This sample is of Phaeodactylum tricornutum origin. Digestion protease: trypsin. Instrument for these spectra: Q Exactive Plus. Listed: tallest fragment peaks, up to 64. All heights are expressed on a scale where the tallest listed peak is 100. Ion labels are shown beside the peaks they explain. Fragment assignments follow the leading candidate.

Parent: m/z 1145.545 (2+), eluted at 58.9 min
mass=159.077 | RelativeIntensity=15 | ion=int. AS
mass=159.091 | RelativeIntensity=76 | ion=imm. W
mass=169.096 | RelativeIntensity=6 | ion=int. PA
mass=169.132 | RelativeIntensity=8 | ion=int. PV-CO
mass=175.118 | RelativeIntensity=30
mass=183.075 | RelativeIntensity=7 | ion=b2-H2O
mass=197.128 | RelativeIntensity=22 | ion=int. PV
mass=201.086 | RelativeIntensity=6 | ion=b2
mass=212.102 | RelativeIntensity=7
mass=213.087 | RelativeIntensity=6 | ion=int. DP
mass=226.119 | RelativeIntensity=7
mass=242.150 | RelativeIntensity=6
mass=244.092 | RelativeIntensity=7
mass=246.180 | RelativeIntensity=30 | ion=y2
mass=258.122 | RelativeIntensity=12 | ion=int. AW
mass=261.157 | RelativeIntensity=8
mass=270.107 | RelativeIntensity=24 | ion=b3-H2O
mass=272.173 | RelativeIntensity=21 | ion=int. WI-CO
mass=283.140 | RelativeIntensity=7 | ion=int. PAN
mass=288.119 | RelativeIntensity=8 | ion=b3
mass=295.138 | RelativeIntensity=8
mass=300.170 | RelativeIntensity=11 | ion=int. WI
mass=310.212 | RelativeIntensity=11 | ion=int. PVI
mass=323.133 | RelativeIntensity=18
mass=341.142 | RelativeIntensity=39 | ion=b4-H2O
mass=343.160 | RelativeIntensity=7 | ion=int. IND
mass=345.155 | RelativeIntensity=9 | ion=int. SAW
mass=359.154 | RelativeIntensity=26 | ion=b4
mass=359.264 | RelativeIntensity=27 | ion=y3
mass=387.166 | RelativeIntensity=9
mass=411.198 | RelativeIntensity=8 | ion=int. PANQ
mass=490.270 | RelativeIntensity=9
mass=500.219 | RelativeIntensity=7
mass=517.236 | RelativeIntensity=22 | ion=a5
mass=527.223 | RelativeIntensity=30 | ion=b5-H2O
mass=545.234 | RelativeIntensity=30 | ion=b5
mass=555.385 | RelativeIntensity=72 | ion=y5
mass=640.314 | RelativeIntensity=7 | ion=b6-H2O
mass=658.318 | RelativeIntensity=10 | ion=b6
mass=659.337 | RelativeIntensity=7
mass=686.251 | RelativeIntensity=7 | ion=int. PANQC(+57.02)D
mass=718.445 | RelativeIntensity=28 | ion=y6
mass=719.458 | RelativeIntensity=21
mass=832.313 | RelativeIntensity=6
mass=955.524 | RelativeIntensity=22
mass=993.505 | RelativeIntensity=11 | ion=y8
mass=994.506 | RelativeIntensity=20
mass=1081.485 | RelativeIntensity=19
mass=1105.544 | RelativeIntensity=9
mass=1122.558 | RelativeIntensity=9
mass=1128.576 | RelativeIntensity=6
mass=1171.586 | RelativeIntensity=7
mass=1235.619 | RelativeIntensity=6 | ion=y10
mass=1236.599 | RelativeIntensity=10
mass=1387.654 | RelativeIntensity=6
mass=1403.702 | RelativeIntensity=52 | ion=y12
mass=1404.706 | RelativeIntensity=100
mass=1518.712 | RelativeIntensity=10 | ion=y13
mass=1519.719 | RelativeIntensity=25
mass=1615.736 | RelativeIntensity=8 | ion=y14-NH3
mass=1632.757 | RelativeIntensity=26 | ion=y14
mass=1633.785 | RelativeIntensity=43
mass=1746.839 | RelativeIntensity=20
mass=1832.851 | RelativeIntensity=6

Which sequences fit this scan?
{"EASAWINDPANQC(+57.02)DYPVIVK": "secure"}

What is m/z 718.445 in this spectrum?
The peak at m/z 718.445 is assigned to y6, which represents the last 6 residues (YPVIVK), charge 1+.

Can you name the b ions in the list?
b2, b3, b4, b5 and b6.

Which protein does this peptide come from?
pyruvate carboxylase (PYC1, B7GBG1), residues 232 to 251.